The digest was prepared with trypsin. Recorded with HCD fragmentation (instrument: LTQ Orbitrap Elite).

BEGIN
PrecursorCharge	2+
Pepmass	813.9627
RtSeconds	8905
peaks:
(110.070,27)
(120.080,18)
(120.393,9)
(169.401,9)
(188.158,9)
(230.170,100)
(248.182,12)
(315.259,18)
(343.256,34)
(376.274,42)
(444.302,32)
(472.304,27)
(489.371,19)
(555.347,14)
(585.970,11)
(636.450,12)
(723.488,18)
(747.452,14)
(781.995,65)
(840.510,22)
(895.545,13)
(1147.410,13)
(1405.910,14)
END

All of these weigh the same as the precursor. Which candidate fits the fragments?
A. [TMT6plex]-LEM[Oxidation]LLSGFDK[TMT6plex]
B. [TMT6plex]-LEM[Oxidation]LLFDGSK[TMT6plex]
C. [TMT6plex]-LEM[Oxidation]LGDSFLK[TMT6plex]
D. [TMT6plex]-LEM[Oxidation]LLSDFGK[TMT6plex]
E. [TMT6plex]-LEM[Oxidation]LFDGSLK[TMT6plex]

[TMT6plex]-LEM[Oxidation]LGDSFLK[TMT6plex], option C. b and y ions matched to peaks: 3 for A, 3 for B, 6 for C, 3 for D and 4 for E.

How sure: near certain, 99%
Labelled peaks: 120.08 is imm(F); 230.17 is intact tag; 315.26 is a1; 343.26 is b1; 376.27 is y1; 444.30 is a2; 472.30 is b2; 489.37 is y2; 555.35 is b3-64; 636.45 is y3; 723.49 is y4; 895.55 is y6